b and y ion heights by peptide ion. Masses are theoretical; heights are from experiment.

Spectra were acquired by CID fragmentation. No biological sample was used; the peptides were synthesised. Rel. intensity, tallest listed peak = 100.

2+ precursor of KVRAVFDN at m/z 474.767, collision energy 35
248.088	6	y2
351.227	6	b6++
384.272	5	b3
395.156	12	y3
408.740	100	b7++
554.377	16	b5
565.262	2	y5
701.446	14	b6
721.363	6	y6
816.473	12	b7
820.431	11	y7

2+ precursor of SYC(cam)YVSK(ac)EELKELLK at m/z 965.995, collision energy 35
373.281	5	y3
411.133	11	b3
436.776	1	y7++
465.705	5	b7++
502.324	12	y4
574.197	4	b4
586.350	2	y9++
629.866	8	y10++
630.419	11	y5
673.265	11	b5
679.401	4	y11++
715.337	1	b11++
743.503	12	y6
760.297	3	b6
760.932	14	y12++
779.858	14	b12++
836.400	6	b13++
840.948	52	y13++
872.545	13	y7
892.942	3	b14++
922.479	7	y14++
930.403	5	b7
1001.588	28	y8
1059.445	4	b8
1171.693	21	y9
1188.488	7	b9
1258.725	100	y10
1301.572	13	b10
1357.794	29	y11
1429.667	3	b11
1520.857	16	y12
1558.709	15	b12
1671.793	19	b13
1680.888	2	y13
1784.878	12	b14

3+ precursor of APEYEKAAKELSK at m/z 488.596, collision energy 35
169.097	3	b2
347.229	3	y3
373.724	9	y7++
430.711	9	b8++
437.771	12	y8++
461.203	3	b4
476.271	9	y4
559.280	6	b10++
583.824	37	y10++
590.246	6	b5
615.822	3	b11++
648.346	100	y11++
659.338	9	b12++
675.404	3	y6
696.872	41	y12++

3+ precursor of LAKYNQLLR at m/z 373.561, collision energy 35
157.115	9	b3++
175.119	10	y1
185.128	20	b2
201.147	7	y3++
265.176	7	y4++
288.203	51	y2
295.668	20	b5++
313.223	1	b3
322.198	3	y5++
359.698	60	b6++
401.287	100	y3
403.730	4	y6++
416.240	23	b7++
467.777	67	y7++
472.782	3	b8++
476.287	2	b4
503.296	66	y8++
529.346	13	y4
590.330	8	b5
718.388	7	b6

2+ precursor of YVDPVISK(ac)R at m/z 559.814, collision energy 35
175.119	2	y1
263.139	24	b2
345.224	5	y2
371.235	15	y6++
378.166	37	b3
428.748	44	y7++
432.257	27	y3
475.219	3	b4
478.282	2	y8++
545.341	17	y4
574.287	6	b5
644.409	3	y5
687.371	18	b6
741.462	69	y6
774.403	3	b7
856.489	100	y7
944.509	2	b8
955.557	1	y8

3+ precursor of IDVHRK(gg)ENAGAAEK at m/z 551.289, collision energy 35
229.118	3	b2
347.193	1	y3
418.230	2	y4
432.246	2	b6++
465.246	3	b4
475.251	100	y5
496.767	11	b7++
516.259	2	y9++
546.288	1	y6
589.307	6	b9++
594.310	11	y10++
617.818	1	b10++
621.347	1	b5
653.337	5	b11++
660.331	7	y7
662.839	18	y11++
688.855	11	b12++
712.374	13	y12++
753.376	12	b13++
769.887	12	y13++
789.374	1	y8

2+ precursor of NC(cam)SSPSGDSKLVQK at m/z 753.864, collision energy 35
275.171	30	y2
362.113	3	b3
374.240	7	y3
449.145	5	b4
487.324	8	y4
529.796	11	y10++
573.312	9	y11++
615.419	4	y5
616.782	11	b12++
633.230	1	b6
680.812	3	b13++
690.251	4	b7
696.843	12	y13++
702.451	36	y6
805.278	12	b8
817.478	3	y7
874.499	11	y8
892.310	2	b9
961.531	7	y9
1020.405	4	b10
1058.584	100	y10
1133.489	9	b11
1145.616	29	y11
1232.648	54	y12
1360.616	9	b13